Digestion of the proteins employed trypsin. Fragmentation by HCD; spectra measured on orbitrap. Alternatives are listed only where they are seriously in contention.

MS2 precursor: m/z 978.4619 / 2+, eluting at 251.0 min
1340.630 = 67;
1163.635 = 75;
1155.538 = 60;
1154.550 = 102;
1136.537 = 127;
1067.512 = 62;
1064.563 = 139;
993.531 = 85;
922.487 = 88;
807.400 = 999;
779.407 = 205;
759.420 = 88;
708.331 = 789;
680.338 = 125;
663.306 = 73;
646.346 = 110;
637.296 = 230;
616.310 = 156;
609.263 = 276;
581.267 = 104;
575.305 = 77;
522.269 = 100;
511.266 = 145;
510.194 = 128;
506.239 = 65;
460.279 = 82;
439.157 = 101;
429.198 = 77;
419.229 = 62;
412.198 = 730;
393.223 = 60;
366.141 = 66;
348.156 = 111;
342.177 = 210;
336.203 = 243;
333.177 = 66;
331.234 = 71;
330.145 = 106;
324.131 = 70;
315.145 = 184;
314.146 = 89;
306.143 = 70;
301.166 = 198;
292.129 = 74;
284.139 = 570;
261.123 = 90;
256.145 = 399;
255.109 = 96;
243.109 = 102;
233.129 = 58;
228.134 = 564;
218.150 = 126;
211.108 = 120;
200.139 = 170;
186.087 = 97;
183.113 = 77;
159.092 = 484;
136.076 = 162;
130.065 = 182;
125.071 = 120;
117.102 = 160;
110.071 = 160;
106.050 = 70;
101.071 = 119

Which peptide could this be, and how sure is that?
VVHGEDAVPYSWPWQVS, 90%

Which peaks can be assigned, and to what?
y1 at 106.050 | y3 at 333.177 | y5 at 616.310 | b3 at 336.203 | b4 at 393.223 | b5 at 522.269 | b6 at 637.296 | b7 at 708.331 | b8 at 807.400 | b10 at 1067.512 | b11 at 1154.550 | b12 at 1340.630 | b11-H2O at 1136.537 | a7 at 680.338 | a8 at 779.407 | internal HGE at 324.131 | internal PYS-H2O at 330.145 | internal PYS at 348.156 | internal PWQ at 412.198 | internal HGED at 439.157 | internal PWQV at 511.266 | immonium Q at 101.071 | immonium H at 110.071 | immonium Y at 136.076 | immonium W at 159.092

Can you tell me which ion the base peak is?
Identity of m/z 807.400: b8 - the first 8 residues (VVHGEDAV), charge 1+.